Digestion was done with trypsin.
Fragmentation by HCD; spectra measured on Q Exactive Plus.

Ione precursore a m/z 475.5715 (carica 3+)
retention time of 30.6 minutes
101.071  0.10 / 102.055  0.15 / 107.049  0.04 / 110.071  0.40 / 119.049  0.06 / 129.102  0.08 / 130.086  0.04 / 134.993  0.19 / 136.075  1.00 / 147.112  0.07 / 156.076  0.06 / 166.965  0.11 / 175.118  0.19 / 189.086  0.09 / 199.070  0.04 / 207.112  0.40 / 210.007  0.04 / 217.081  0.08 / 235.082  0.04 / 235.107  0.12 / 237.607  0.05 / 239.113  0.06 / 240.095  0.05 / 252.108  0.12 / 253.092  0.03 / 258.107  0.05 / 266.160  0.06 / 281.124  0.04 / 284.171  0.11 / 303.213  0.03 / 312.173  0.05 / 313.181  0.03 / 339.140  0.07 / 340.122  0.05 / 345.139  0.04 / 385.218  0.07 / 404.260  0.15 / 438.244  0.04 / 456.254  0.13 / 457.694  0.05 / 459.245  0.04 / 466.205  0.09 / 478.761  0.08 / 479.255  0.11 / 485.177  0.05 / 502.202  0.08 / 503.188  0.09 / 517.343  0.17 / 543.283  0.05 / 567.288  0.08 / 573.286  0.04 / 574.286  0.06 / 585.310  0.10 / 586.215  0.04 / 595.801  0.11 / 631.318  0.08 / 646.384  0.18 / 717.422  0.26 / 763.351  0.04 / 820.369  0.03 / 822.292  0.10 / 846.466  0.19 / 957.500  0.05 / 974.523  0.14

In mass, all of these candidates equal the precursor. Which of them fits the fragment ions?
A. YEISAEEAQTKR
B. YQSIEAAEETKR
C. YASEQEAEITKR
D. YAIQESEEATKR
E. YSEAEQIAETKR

Select C (YASEQEAEITKR).

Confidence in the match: 99%
Marked peaks: Q immonium at 101.071; E immonium at 102.055; Y immonium at 136.075; y1 at 175.118; int SE-CO at 189.086; int SE-H2O at 199.070; a2 at 207.112; int SE at 217.081; b2 at 235.107; int EQ-H2O at 240.095; int EQ at 258.107; y2 at 303.213; int SEQ at 345.139; y3 at 404.260; y8-H2O++ at 478.761; y8-NH3++ at 479.255; y4 at 517.343; y9-H2O++ at 543.283; y10++ at 595.801; y11++ at 631.318; y5 at 646.384; y6 at 717.422; y7 at 846.466; y8-NH3 at 957.500; y8 at 974.523